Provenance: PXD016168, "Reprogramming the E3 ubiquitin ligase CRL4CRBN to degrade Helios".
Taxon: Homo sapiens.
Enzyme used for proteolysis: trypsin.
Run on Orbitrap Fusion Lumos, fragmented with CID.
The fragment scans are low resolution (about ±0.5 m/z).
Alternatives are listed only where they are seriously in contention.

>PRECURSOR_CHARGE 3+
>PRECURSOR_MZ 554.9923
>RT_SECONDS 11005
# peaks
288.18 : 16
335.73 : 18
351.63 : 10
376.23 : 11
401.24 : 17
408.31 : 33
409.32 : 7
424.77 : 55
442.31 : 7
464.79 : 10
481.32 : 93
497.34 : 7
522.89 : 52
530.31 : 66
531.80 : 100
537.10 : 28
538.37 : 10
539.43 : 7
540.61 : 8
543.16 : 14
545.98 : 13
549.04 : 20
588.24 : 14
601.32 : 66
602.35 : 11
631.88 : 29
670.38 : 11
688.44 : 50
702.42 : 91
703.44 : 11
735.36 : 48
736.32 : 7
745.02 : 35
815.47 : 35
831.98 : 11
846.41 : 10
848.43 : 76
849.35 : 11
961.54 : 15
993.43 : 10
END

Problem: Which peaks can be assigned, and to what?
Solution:
  531.80 b7^2+
  481.32 b6^2+
  702.42 y6
  848.43 b5
  601.32 y5
  530.31 y4
  522.89 b7-H2O^2+
  688.44 b10^2+
  735.36 b4
  745.02 b11^2+
  815.47 y7
  408.31 y7^2+
  631.88 b9^2+
  549.04 p-H2O^3+
  401.24 y3
  288.18 y2
  961.54 b6
  588.24 b3
  849.35 b5 isotope
  602.35 y5 isotope
  703.44 y6 isotope
  351.63 y6^2+
  538.37 y9^2+
  464.79 y8^2+
  736.32 b4 isotope
  442.31 b2-NH3

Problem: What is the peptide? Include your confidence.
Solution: [TMT6plex]-QTEFIITAEILR
Assignment confidence: confident